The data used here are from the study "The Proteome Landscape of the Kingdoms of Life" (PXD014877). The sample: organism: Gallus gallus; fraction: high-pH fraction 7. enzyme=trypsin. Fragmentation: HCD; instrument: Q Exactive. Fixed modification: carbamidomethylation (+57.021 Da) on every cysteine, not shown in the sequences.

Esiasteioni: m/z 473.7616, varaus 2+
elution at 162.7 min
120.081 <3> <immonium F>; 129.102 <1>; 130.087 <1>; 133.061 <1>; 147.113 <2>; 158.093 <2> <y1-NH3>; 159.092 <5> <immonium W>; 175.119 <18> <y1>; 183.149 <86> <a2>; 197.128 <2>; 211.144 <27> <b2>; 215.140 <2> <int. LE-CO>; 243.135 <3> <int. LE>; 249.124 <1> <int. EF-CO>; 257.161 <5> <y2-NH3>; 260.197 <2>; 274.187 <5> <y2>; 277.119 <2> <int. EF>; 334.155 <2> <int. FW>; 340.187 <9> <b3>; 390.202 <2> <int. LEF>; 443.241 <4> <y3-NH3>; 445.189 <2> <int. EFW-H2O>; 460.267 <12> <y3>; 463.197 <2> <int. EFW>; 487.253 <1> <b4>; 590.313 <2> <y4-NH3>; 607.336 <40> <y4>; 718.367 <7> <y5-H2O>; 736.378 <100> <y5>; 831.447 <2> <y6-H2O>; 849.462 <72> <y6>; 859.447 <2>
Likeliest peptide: PLEFWVR
Reliability: 99%
Share of listed intensity explained: 97%
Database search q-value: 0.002
Organism: Gallus gallus
Observed mass: 945.509 Da
Order taken from the database: none